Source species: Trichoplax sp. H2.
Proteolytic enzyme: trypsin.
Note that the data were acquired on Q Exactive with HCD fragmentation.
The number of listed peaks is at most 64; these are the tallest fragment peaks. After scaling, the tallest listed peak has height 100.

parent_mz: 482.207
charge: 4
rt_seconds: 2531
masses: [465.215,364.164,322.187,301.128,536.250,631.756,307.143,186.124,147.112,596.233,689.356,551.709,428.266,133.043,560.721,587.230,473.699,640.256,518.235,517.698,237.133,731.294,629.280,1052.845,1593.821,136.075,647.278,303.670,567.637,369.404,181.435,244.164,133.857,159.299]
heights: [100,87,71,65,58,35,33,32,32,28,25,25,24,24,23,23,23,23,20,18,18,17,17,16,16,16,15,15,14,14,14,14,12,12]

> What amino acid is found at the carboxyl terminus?
It is lysine (K).

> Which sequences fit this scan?
GKC(cam)ENC(cam)FHSAAQATGC(cam)K (prob. 99%)

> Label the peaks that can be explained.
147.112  y1 +K
307.143  y2 +C(cam)
364.164  y3 +G
465.215  y4 +T
536.250  y5 +A
186.124  b2 +GK
560.721  b9(2+)
596.233  b10(2+) +A
631.756  b11(2+) +A
731.294  b13(2+) +QA
518.235  y5-H2O
647.278  y6-NH3
551.709  b9-H2O(2+)
587.230  b10-H2O(2+)
133.043  immonium C(cam)

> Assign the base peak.
For m/z 465.215, the assignment is y4: the last 4 residues (TGCK), charge 1+.

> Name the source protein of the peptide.
Peptidase M20 domain-containing protein 2 (TRIADDRAFT_18544, B3RLE4, Trichoplax adhaerens), residues 257 to 273.

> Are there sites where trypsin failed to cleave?
1 altogether: after K2.